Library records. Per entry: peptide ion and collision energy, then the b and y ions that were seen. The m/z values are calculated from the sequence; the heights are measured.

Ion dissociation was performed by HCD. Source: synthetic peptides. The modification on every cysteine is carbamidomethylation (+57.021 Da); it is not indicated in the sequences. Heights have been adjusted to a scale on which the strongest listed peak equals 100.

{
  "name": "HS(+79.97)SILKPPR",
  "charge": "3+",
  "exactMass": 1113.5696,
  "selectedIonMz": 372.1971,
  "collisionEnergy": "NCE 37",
  "data": [[175.1190, 76, "y1"], [185.1159, 12, "y3²⁺"], [272.1717, 45, "y2"], [305.0645, 17, "b2"], [369.2245, 100, "y3"], [392.0966, 7, "b3"], [497.3195, 21, "y4"], [505.1806, 12, "b4"], [610.4035, 8, "y5"], [618.2647, 1, "b5"]]
}

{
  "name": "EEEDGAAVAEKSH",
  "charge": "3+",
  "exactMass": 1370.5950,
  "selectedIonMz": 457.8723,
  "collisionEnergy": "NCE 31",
  "data": [[156.0768, 22, "y1"], [243.1088, 21, "y2"], [259.0925, 9, "b2"], [286.1454, 18, "y5²⁺"], [335.6796, 21, "y6²⁺"], [371.2037, 55, "y3"], [406.7167, 12, "y8²⁺"], [435.2274, 42, "y9²⁺"], [492.7409, 34, "y10²⁺"], [500.2463, 24, "y4"], [557.2622, 15, "y11²⁺"], [560.1835, 1, "b5"], [571.2834, 100, "y5"], [621.7835, 1, "y12²⁺"], [631.2206, 3, "b6"], [670.3519, 33, "y6"], [702.2577, 3, "b7"], [741.3890, 19, "y7"], [812.4261, 2, "y8"], [869.4476, 3, "y9"]]
}

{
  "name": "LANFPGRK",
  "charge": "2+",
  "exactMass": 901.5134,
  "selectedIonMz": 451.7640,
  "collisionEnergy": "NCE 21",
  "data": [[147.1128, 2, "y1"], [185.1284, 26, "b2"], [299.1714, 29, "b3"], [302.6819, 1, "y5²⁺"], [359.7034, 55, "y6²⁺"], [378.7112, 2, "b7²⁺"], [395.2219, 44, "y7²⁺"], [446.2398, 15, "b4"], [457.2881, 100, "y4"], [604.3566, 27, "y5"], [718.3995, 54, "y6"], [756.4152, 3, "b7"], [789.4366, 11, "y7"]]
}

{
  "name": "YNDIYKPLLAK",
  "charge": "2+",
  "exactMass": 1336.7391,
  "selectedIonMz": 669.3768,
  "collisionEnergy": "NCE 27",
  "data": [[147.1128, 26, "y1"], [218.1499, 34, "y2"], [278.1135, 38, "b2"], [331.2340, 9, "y3"], [393.1405, 100, "b3"], [416.7682, 1, "y7²⁺"], [444.3181, 2, "y4"], [473.3102, 6, "y8²⁺"], [506.2245, 23, "b4"], [530.8237, 38, "y9²⁺"], [541.3708, 56, "y5"], [587.8452, 48, "y10²⁺"], [797.3828, 2, "b6"], [832.5291, 85, "y7"], [945.6132, 22, "y8"], [1007.5197, 5, "b8"], [1060.6401, 39, "y9"], [1120.6038, 11, "b9"], [1174.6830, 7, "y10"], [1191.6409, 13, "b10"]]
}

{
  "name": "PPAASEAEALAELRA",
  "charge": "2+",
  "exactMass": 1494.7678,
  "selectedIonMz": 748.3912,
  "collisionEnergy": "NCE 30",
  "data": [[195.1128, 11, "b2"], [246.1561, 3, "y2"], [266.1499, 19, "b3"], [337.1870, 24, "b4"], [359.2401, 44, "y3"], [424.2191, 11, "b5"], [488.2827, 10, "y4"], [553.2617, 10, "b6"], [559.3198, 37, "y5"], [624.2988, 12, "b7"], [672.4039, 16, "y6"], [699.8648, 100, "y14²⁺"], [703.8674, 23, "b14²⁺"], [743.4410, 27, "y7"], [753.3414, 11, "b8"], [824.3785, 5, "b9"], [872.4836, 24, "y8"], [937.4625, 8, "b10"], [943.5208, 33, "y9"], [1008.4996, 5, "b11"], [1072.5634, 16, "y10"], [1137.5422, 10, "b12"], [1159.5953, 32, "y11"], [1230.6324, 27, "y12"], [1301.6696, 27, "y13"], [1398.7223, 23, "y14"]]
}

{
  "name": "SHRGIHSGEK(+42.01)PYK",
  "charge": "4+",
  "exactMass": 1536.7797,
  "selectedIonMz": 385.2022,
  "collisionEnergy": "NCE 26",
  "data": [[147.1128, 28, "y1"], [204.1181, 30, "y3²⁺"], [225.0982, 6, "b2"], [230.1261, 4, "b6³⁺"], [259.1368, 4, "b7³⁺"], [278.1440, 3, "b8³⁺"], [289.1708, 5, "y4²⁺"], [310.1761, 41, "y2"], [321.1581, 3, "b9³⁺"], [344.6855, 29, "b6²⁺"], [353.6921, 2, "y5²⁺"], [377.8600, 12, "b10³⁺"], [381.1993, 4, "b3"], [388.2015, 17, "b7²⁺"], [407.2289, 100, "y3"], [416.7123, 22, "b8²⁺"], [425.7189, 2, "y7²⁺"], [438.2208, 2, "b4"], [438.5702, 2, "y11³⁺"], [481.2336, 89, "b9²⁺"], [484.2565, 9, "y12³⁺"], [551.3049, 15, "b5"], [566.2863, 31, "b10²⁺"], [577.3344, 11, "y4"], [688.3638, 21, "b6"], [706.3770, 4, "y5"], [763.3985, 4, "y6"], [850.4305, 1, "y7"], [961.4598, 4, "b9"]]
}

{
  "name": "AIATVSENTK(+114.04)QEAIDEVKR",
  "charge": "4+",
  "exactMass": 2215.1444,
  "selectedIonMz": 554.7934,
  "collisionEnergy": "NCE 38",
  "data": [[175.1190, 40, "y1"], [185.1284, 74, "b2"], [201.6448, 3, "y3²⁺"], [256.1656, 8, "b3"], [303.2139, 15, "y2"], [323.6796, 6, "y5²⁺"], [380.2216, 7, "y6²⁺"], [402.2823, 24, "y3"], [480.2614, 5, "y8²⁺"], [531.3250, 55, "y4"], [544.2908, 4, "y9²⁺"], [629.3253, 5, "b11²⁺"], [646.3519, 100, "y5"], [665.3597, 18, "y10²⁺"], [715.8835, 18, "y11²⁺"], [759.4359, 63, "y6"], [772.9050, 18, "y12²⁺"], [830.4730, 77, "y7"], [837.4263, 10, "y13²⁺"], [880.9423, 44, "y14²⁺"], [930.4765, 11, "y15²⁺"], [959.5156, 76, "y8"], [1087.5742, 68, "y9"], [1329.7122, 15, "y10"], [1430.7598, 8, "y11"]]
}

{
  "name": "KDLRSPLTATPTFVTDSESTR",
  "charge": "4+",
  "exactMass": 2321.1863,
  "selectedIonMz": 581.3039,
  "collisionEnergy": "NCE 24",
  "data": [[175.1190, 2, "y1"], [276.1666, 2, "y2"], [290.1403, 2, "y5²⁺"], [363.1987, 13, "y3"], [398.1776, 16, "y7²⁺"], [427.9102, 2, "b12³⁺"], [447.7118, 7, "y8²⁺"], [476.9330, 1, "b13³⁺"], [491.7876, 2, "b9²⁺"], [492.2412, 12, "y4"], [509.9558, 3, "b14³⁺"], [521.2460, 2, "y9²⁺"], [542.3115, 18, "b10²⁺"], [543.6384, 15, "b15³⁺"], [579.2733, 37, "y5"], [581.9807, 3, "b16³⁺"], [590.8379, 3, "b11²⁺"], [641.3617, 47, "b12²⁺"], [694.3002, 48, "y6"], [714.8959, 100, "b13²⁺"], [764.4301, 32, "b14²⁺"], [795.3479, 76, "y7"], [814.9540, 2, "b15²⁺"], [872.4674, 3, "b16²⁺"], [894.4163, 12, "y8"], [982.5680, 2, "b9"], [1041.4847, 2, "y9"], [1083.6157, 4, "b10"]]
}

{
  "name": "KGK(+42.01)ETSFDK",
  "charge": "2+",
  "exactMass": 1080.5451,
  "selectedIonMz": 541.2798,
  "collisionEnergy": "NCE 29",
  "data": [[147.1128, 58, "y1"], [186.1237, 4, "b2"], [262.1397, 42, "y2"], [356.2292, 9, "b3"], [409.2082, 12, "y3"], [448.7216, 3, "y7²⁺"], [485.2718, 11, "b4"], [496.2402, 10, "y4"], [586.3195, 8, "b5"], [597.2878, 20, "y5"], [673.3515, 16, "b6"], [726.3304, 13, "y6"], [820.4199, 24, "b7"], [896.4360, 14, "y7"], [935.4469, 73, "b8"], [953.4575, 100, "y8"]]
}

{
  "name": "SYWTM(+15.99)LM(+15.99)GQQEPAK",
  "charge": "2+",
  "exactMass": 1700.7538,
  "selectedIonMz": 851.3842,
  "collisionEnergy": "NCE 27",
  "data": [[147.1128, 12, "y1"], [251.1026, 15, "b2"], [315.2027, 100, "y3"], [437.1819, 19, "b3"], [444.2453, 19, "y4"], [538.2296, 12, "b4"], [572.3038, 14, "y5"], [582.7730, 10, "y10²⁺"], [633.2969, 21, "y11²⁺"], [685.2650, 3, "b5"], [700.3624, 4, "y6"], [726.3365, 61, "y12²⁺"], [757.3839, 77, "y7"], [798.3491, 15, "b6"], [904.4193, 63, "y8"], [945.3845, 5, "b7"], [1017.5034, 62, "y9"], [1164.5388, 37, "y10"], [1258.5231, 4, "b10"], [1265.5864, 40, "y11"], [1387.5657, 11, "b11"]]
}